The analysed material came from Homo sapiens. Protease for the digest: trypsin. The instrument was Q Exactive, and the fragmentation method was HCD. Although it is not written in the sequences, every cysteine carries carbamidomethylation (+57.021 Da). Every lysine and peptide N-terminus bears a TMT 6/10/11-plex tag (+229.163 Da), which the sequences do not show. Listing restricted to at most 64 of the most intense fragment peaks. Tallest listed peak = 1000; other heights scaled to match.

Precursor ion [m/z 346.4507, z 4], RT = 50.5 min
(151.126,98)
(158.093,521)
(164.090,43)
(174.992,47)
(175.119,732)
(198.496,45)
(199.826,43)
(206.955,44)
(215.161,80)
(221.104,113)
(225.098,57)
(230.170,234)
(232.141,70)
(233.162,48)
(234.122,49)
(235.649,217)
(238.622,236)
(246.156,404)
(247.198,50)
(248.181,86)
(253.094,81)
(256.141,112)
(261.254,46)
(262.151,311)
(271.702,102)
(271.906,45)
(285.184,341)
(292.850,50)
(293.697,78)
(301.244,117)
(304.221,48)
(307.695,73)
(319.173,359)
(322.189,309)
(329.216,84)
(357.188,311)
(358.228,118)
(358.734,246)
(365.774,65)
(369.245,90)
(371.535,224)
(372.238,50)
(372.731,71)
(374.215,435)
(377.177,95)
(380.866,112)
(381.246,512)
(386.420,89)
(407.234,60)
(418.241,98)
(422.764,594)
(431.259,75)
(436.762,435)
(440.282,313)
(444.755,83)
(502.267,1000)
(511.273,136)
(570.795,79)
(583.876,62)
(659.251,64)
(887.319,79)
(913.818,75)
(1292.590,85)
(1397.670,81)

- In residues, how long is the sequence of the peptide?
  Peptide length = 10 residues.

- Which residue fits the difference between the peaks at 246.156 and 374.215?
  They sit 128.059 apart, and that matches glutamine (Q) (residue mass 128.059).

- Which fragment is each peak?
  158.09 -> y1-NH3; 175.12 -> y1; 230.17 -> whole tag; 246.16 -> y2; 256.14 -> y4++; 329.22 -> b4++; 357.19 -> y3-NH3; 372.73 -> b5++; 374.22 -> y3; 436.76 -> b6++; 440.28 -> b2-NH3; 511.27 -> y4

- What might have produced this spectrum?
  1. RALSSQHQAR [confident, 99%]

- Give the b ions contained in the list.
  b4, b5 and b6.

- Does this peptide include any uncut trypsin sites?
  After R1; 1 in total.